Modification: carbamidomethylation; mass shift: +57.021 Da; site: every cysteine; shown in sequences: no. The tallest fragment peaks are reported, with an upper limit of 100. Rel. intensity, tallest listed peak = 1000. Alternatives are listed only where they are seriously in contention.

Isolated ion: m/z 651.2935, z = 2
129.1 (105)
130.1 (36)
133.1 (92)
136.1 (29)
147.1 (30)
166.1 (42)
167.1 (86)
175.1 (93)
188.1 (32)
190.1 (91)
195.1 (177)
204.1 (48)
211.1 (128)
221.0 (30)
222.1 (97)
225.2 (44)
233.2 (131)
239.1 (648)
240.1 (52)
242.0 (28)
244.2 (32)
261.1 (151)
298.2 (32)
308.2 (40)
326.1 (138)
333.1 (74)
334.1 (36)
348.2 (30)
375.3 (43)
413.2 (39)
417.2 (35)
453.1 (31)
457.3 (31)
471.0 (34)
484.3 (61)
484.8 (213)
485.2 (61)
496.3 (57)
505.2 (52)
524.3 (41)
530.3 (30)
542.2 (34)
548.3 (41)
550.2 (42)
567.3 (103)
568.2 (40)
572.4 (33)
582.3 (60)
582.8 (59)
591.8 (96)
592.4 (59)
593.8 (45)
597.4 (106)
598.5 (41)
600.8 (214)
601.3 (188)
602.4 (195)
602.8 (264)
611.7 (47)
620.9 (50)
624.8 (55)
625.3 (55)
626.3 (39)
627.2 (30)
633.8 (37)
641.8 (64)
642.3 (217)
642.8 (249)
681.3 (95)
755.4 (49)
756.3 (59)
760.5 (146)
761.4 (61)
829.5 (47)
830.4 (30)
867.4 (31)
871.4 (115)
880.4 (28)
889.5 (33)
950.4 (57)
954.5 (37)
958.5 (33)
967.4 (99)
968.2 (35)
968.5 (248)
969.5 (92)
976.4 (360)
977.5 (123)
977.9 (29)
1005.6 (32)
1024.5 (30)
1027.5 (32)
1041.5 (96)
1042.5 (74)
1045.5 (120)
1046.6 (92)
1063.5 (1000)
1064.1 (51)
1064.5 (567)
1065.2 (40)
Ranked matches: {"THSSEYTYGTR": 0.99}
Formula: C55H80N16O21; Calculated monoisotopic mass: 1300.5684 Da; Bond coverage: 9 of 10; From protein: Rhomboid family protein (Nmar_1635, A9A653); Position in protein: 235-245; Organism: Nitrosopumilus maritimus; Order taken from the database: G9-T10
Fragment annotation:
136.1	imm. Y
175.1	y1
211.1	a2
222.1	b2-NH3
239.1	b2
298.2	a3
308.2	b3-H2O
326.1	b3
333.1	y3
413.2	b4
496.3	y4
524.3	b5-H2O
542.2	b5
591.8	y10-H2O++
597.4	y5
598.5	y5 13C
600.8	y10++
642.3	prec-H2O++
760.5	y6
761.4	y6 13C
871.4	y7-H2O
889.5	y7
958.5	y8-H2O
976.4	y8
977.5	y8 13C
1045.5	y9-H2O
1046.6	y9-H2O 13C
1063.5	y9

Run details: Taxon: Nitrosopumilus maritimus SCM1. Sample conditions: strain: SCM1; material: whole cells; medium: trace metal clean medium with 1 mM ammonia. Proteins were cut into peptides with trypsin. Measurements were performed with Orbitrap Fusion as the instrument. Fragment masses are of low resolution, good to about 0.5 m/z.